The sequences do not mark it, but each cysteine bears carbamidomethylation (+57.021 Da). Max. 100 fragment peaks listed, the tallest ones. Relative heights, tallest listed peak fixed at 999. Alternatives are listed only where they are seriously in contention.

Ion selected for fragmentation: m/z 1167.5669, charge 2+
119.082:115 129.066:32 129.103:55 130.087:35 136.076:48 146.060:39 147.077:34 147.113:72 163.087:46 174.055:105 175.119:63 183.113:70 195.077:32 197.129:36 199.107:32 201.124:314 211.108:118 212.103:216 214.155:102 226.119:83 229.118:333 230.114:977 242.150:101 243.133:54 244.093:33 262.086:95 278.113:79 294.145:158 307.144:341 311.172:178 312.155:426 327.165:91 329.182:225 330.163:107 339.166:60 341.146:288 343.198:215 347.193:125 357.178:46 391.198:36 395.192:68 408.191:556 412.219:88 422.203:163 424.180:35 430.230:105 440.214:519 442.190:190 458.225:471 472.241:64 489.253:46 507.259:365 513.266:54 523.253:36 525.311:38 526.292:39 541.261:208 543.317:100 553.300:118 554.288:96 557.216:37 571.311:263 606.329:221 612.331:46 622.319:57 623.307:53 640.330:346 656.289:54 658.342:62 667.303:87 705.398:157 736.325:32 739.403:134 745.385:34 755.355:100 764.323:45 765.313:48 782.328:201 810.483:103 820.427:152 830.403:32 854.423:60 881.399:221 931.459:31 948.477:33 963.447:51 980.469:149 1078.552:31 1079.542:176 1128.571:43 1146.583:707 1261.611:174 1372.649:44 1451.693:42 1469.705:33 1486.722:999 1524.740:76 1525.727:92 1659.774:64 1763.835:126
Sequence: EVTQISW[Trp->Kynurenin]PQDPTQDVVVTCK (strong, 90%)
Modified residues: oxidation to kynurenine on W7; Calculated mass: 2333.1209 Da; Precursor mass error: -0.7 ppm; Share of listed intensity explained: 76%; Backbone bonds with an ion: 16 of 19; Measured neutral mass: 2333.119 Da
Annotated peaks: y13 at 1486.722 | internal TQ at 230.114 | y10 at 1146.583 | y3 at 408.191 | b4-H2O at 440.214 | b4 at 458.225 | b3-H2O at 312.155 | y4 at 507.259 | b6-H2O at 640.330 | y2 at 307.144 | b2 at 229.118 | a2 at 201.124 | internal PQD at 341.146 | b5 at 571.311 | internal VTQ at 329.182 | y5 at 606.329 | internal TQ-H2O at 212.103 | internal TQI at 343.198 | internal PTQDV at 541.261 | internal QDPT at 442.190 | internal VTQ-H2O at 311.172 | y11 at 1261.611 | y6 at 705.398 | y7 at 820.427 | y15 at 1763.835 | b5-H2O at 553.300 | b2-H2O at 211.108 | b3 at 330.163 | a4 at 430.230 | internal QI-CO at 214.155 | internal QI at 242.150 | a5 at 543.317 | b5-NH3 at 554.288 | internal TC at 262.086 | internal PTQ at 327.165 | internal PQDPTQ at 667.303 | internal PQ at 226.119 | internal SW[Trp->Kynurenin] at 278.113 | y1 at 147.113 | y14-NH3 at 1659.774 | b6 at 658.342 | y1-H2O at 129.103 | y4-H2O at 489.253 | y12-NH3 at 1372.649 | y10-H2O at 1128.571 | internal ISW[Trp->Kynurenin] at 391.198 | y1-NH3 at 130.087 | y13-NH3 at 1469.705 | internal QD at 244.093 | y8 at 948.477 | b7-H2O at 830.403 | internal PT at 199.107 | y8-NH3 at 931.459

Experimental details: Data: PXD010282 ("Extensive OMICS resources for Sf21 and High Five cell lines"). Organisms in this study: Spodoptera frugiperda and Trichoplusia ni. Sample conditions: strain: Sf21; material: cells; extract: tryptic peptides, high pH reversed-phase prefractionated; method: MaxQuant Andromeda peak list, HCD FTMS. The protease here was trypsin. The peak lists were processed by MaxQuant, which moves fragments of known charge to their 1+ m/z.